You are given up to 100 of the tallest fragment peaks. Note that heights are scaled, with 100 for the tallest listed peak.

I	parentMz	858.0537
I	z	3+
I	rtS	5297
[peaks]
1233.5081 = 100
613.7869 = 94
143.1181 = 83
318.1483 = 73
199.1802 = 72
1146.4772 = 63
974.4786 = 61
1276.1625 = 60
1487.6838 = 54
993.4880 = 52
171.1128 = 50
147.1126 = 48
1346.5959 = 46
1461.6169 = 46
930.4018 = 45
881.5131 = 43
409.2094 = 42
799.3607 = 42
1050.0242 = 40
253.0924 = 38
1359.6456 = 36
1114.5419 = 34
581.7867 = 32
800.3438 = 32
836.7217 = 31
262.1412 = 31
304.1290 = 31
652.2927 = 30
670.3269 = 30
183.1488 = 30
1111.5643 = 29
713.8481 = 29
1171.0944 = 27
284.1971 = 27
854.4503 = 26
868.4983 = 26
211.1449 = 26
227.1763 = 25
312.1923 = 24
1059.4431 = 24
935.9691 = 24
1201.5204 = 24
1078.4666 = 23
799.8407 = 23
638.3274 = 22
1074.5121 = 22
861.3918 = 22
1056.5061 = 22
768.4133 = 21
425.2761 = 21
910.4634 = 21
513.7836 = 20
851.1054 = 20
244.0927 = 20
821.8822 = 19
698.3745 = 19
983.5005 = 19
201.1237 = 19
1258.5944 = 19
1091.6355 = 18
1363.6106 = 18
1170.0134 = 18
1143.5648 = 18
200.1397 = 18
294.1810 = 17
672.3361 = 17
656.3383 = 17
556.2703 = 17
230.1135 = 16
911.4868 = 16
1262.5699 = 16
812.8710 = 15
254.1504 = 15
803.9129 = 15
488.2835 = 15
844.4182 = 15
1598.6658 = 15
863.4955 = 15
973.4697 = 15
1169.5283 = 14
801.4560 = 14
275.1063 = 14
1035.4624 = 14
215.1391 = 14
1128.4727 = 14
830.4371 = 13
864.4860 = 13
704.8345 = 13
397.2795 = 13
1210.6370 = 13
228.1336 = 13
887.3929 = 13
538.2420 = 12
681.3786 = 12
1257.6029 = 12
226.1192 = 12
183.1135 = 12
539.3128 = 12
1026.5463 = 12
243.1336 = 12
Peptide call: AVM[Oxidation]VSH[Carbamidomethyl]YIHDLSSEMFNEFDK
Estimated probability: 70%
Lower-ranked matches: none found
Peak identities:
  1233.5081 y10
  613.7869 b10 2+
  143.1181 a2
  318.1483 b3
  1146.4772 y9
  974.4786 b8
  171.1128 b2
  147.1126 y1
  1346.5959 y11
  1461.6169 y12
  930.4018 y7
  409.2094 y3
  799.3607 y6
  253.0924 internal-HD
  800.3438 y13 2+ isotope
  836.7217 precursor-CH4SO 3+
  262.1412 y2
  652.2927 y5
  670.3269 b11 2+
  713.8481 b12 2+
  1059.4431 y8
  1201.5204 y19 2+
  1078.4666 y17 2+
  799.8407 y13 2+
  861.3918 b7
  244.0927 internal-NE
  821.8822 b14 2+
  201.1237 internal-LS
  556.2703 b9 2+
  812.8710 b14-H2O 2+
  254.1504 b3-CH4SO
  1598.6658 y13
  1169.5283 y19-CH4SO 2+
  1128.4727 y9-H2O
  704.8345 b12-H2O 2+
  887.3929 b15 2+
  183.1135 internal-LS-H2O

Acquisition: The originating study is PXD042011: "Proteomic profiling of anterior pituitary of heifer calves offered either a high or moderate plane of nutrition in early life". This one is from Bos taurus. The proteins had been digested by trypsin. Setup: Q Exactive HF, HCD.